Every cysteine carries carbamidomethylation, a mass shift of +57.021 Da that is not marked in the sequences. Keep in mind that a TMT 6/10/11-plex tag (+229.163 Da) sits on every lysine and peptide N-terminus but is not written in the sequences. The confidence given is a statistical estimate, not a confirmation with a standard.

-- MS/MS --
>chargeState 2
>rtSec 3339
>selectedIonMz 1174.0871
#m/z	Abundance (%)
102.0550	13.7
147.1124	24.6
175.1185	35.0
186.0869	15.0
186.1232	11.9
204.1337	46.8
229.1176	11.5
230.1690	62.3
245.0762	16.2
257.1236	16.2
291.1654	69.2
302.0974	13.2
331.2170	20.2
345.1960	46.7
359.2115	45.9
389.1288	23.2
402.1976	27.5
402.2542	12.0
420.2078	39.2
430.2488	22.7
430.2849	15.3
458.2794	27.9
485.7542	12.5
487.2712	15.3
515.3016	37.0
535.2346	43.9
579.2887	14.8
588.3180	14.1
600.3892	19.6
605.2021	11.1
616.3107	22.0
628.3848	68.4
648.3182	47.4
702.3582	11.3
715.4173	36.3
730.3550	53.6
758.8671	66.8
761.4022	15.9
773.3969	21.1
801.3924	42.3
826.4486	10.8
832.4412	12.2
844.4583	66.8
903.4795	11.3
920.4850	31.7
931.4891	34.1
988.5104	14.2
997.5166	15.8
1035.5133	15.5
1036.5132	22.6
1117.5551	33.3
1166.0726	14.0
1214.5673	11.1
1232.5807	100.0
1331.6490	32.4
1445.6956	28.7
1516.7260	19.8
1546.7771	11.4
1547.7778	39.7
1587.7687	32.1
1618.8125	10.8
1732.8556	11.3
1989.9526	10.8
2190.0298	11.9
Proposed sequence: EAGENAPVLSDDELVSMSVR
Certainty: very high, 99%
Mods: only the fixed ones
Molecular formula: C95[13C]4H164N25[15N]O37S
Theoretical neutral mass: 2346.1576 Da
Precursor error: +0.9 ppm
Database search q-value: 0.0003
Species: Homo sapiens
Residues whose order the peaks leave open: P7-V8, L9-D11, E13-V15, S16-V19
Explained peaks: 175.1185 -> y1 | 579.2887 -> y5 | 920.4850 -> y8 | 1035.5133 -> y9 | 1546.7771 -> y14 | 359.2115 -> b1 | 430.2488 -> b2 | 487.2712 -> b3 | 616.3107 -> b4 | 730.3550 -> b5 | 801.3924 -> b6 | 997.5166 -> b8 | 331.2170 -> a1 | 402.2542 -> a2 | 588.3180 -> a4 | 702.3582 -> a5 | 773.3969 -> a6 | 102.0550 -> imm. E | 230.1690 -> cleaved tag

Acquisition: The sample was prepared from Homo sapiens. Cells lysed in RapiGest/HEPES, reduced (DTT), alkylated (iodoacetamide), two-step trypsin digestion, iST desalting, TMT-10plex labelling, high-pH reversed-phase fractionation; nanoLC C18 on Q Exactive Plus, DDA top-10. Conditions of this sample: strain: A549; material: cells; time: 3 days after transfection; medium: DMEM with 10% fetal calf serum; mixed conditions: siControl and siKMT9alpha knock-down, 4 replicates each. Proteins were subjected to digestion with trypsin. Spectra were acquired by HCD fragmentation.